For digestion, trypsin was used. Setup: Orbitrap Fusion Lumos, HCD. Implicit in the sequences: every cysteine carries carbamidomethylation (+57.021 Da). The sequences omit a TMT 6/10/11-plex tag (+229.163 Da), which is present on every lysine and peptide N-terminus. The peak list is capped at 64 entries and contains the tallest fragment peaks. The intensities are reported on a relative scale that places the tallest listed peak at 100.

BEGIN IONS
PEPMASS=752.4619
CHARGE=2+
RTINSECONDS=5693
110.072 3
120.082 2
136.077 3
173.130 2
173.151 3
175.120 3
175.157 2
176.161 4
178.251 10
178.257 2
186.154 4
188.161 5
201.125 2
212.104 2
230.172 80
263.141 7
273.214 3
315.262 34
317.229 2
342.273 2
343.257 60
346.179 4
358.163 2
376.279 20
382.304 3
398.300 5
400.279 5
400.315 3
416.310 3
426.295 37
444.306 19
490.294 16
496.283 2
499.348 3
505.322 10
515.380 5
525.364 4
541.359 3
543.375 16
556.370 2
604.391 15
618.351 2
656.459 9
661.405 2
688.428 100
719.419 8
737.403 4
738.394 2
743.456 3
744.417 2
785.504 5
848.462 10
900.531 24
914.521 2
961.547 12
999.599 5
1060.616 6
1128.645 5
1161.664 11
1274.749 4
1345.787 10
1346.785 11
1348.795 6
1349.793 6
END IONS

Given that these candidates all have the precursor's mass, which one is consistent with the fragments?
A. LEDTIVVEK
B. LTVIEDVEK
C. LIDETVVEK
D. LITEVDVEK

Answer: B

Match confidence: 0.99
Assignments:
- 376.279: y1
- 505.322: y2
- 604.391: y3
- 719.419: y4
- 848.462: y5
- 961.547: y6
- 1060.616: y7
- 1161.664: y8
- 343.257: b1
- 444.306: b2
- 543.375: b3
- 656.459: b4
- 785.504: b5
- 900.531: b6
- 999.599: b7
- 1128.645: b8
- 426.295: b2-H2O
- 525.364: b3-H2O
- 315.262: a1
- 416.310: a2
- 515.380: a3
- 743.456: p-H2O^2
- 173.130: internal TV-CO
- 201.125: internal TV
- 358.163: internal IED
- 230.172: cleaved tag